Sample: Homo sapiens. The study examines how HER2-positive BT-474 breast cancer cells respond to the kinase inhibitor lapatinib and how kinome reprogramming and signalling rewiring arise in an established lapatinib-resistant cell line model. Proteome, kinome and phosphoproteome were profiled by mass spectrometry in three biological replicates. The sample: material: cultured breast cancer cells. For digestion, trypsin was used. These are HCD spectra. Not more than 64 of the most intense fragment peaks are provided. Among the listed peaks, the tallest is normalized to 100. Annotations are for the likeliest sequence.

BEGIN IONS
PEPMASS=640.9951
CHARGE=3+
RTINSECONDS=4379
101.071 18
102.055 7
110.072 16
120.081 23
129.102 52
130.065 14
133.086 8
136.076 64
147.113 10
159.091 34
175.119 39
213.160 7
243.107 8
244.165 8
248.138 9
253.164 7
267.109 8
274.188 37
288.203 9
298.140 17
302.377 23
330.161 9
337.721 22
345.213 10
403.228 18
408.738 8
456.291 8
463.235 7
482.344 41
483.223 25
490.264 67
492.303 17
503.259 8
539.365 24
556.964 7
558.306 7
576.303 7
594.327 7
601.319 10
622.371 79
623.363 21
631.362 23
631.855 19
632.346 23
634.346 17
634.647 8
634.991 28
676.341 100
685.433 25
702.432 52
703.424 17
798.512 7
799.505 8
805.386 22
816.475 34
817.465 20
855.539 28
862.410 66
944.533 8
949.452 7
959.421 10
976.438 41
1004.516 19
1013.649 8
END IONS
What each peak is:
- 175.119: y1
- 274.188: y2
- 403.228: y3
- 490.264: y4
- 676.341: y5
- 805.386: y6
- 862.410: y7
- 976.438: y8
- 482.344: b4
- 539.365: b5
- 702.432: b6
- 816.475: b7
- 408.738: b7++
- 944.533: b8
- 558.306: b10++
- 330.161: y5-NH3++
- 959.421: y8-NH3
- 253.164: b2-NH3
- 634.647: prec-H2O+++
- 634.991: prec-NH3+++
- 213.160: internal VL
- 243.107: internal NQ
- 101.071: Imm-Q
- 102.055: Imm-E
- 136.076: Imm-Y
- 159.091: Imm-W
Matches:
* LRVLGYNQNGEWSEVR via the M+1 peak, highly likely
Modified residues: none; Formula: C84H130N26O26; Explained intensity: 54%; Bonds covered: 12 of 15; Protein match: Tyrosine-protein kinase ABL2 (ABL2, P42684); Residues: 134-149; Order not shown by the fragments: L1-L4